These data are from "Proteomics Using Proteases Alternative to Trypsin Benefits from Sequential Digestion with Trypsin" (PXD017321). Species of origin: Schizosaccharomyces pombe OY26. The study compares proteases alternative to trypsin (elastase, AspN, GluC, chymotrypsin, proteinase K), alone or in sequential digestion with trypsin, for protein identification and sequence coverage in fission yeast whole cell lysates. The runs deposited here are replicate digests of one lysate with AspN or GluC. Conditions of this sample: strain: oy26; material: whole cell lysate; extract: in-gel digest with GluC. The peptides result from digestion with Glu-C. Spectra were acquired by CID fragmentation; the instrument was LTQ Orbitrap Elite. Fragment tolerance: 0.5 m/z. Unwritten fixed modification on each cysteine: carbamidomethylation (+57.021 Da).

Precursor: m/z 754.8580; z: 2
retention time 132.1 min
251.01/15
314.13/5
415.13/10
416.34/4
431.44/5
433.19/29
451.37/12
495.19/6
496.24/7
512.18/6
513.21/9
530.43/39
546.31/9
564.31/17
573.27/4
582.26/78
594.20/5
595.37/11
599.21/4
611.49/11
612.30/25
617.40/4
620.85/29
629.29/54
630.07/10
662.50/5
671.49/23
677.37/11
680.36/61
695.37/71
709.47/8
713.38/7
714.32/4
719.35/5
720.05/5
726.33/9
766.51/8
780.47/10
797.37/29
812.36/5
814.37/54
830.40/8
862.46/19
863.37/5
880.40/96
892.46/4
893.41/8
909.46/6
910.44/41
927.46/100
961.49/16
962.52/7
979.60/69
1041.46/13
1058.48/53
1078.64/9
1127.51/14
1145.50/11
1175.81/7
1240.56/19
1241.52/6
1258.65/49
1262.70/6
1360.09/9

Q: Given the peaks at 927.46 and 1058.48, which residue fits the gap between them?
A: The separation is 131.02, consistent with methionine (M) at residue mass 131.04.

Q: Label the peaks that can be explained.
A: 251.01 y2 | 451.37 y4 | 582.26 y5 | 695.37 y6 | 766.51 y7 | 880.40 y8 | 979.60 y9 | 1078.64 y10 | 629.29 b6 | 814.37 b8 | 927.46 b9 | 1058.48 b10 | 1145.50 b11 | 1258.65 b12 | 433.19 y4-H2O | 564.31 y5-H2O | 677.37 y6-H2O | 862.46 y8-H2O | 961.49 y9-H2O | 1262.70 y12-H2O | 512.18 b5-H2O | 513.21 b5-NH3 | 612.30 b6-NH3 | 726.33 b7-NH3 | 797.37 b8-NH3 | 909.46 b9-H2O | 910.44 b9-NH3 | 1041.46 b10-NH3 | 1127.51 b11-H2O | 1240.56 b12-H2O

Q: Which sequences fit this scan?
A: NNSDVVNAIMSLTM 0.99

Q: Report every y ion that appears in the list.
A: y2, y4, y5, y6, y7, y8, y9 and y10.

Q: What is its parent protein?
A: Nascent polypeptide-associated complex subunit alpha (egd2, P87147), residues 160 to 173.